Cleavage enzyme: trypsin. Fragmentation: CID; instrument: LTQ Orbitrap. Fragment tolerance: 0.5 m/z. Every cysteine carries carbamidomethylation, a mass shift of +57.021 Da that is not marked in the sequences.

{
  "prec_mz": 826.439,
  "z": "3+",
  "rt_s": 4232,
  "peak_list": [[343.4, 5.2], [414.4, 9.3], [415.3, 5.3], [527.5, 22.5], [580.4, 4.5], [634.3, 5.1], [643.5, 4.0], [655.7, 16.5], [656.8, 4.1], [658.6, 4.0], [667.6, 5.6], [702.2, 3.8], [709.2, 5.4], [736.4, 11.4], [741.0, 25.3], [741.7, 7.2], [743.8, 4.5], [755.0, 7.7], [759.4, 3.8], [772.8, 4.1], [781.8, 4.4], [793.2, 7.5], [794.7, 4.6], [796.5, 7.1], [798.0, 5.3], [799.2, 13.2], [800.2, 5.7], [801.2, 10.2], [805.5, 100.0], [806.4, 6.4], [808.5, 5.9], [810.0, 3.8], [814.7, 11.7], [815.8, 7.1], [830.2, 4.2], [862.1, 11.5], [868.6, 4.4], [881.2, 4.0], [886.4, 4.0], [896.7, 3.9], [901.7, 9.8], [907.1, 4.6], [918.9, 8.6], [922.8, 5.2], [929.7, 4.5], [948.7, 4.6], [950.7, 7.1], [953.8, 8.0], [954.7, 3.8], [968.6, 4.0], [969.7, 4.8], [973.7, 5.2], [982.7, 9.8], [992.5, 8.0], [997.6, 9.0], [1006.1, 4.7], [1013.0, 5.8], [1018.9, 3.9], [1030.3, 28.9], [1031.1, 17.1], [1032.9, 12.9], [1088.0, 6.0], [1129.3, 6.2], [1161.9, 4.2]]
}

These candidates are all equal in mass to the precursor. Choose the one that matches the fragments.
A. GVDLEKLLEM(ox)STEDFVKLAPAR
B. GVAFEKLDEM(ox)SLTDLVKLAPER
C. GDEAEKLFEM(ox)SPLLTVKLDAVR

A (GVDLEKLLEM(ox)STEDFVKLAPAR).

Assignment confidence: very high, 99%
Identified fragments:
343.4,y3
414.4,y4
527.5,y5
655.7,y6 or y17+++
736.4,y19+++
741.0,y13++
805.5,y14++
862.1,y15++
868.6,b8
901.7,y8
918.9,y16++
982.7,y17++
997.6,b9
1032.9,b18++